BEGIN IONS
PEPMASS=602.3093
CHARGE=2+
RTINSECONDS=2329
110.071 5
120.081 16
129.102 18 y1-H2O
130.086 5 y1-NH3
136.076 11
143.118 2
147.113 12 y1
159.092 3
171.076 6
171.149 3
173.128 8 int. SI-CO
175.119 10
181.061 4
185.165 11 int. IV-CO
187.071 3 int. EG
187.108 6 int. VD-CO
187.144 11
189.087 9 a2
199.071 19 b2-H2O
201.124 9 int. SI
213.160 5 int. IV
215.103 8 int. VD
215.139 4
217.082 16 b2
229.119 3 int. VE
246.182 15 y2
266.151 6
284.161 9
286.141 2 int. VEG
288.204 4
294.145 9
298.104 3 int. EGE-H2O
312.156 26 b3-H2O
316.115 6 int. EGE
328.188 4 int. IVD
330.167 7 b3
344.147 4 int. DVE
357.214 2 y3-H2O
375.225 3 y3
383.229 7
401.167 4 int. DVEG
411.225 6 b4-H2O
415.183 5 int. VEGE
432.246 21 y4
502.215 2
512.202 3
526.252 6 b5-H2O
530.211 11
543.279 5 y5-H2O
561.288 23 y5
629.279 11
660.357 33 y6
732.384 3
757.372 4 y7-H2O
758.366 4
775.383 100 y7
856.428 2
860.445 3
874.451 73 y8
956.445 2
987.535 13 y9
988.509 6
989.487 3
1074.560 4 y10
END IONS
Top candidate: ESIVDVEGEVK (confidence 99%)
PTMs: none; Formula: C51H86N12O21; Precursor error: +0.8 ppm; Share of listed intensity explained: 76%; Neutral mass: 1202.604 Da

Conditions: The enzyme used for digestion was trypsin. Instrument of acquisition: Orbitrap Fusion Lumos.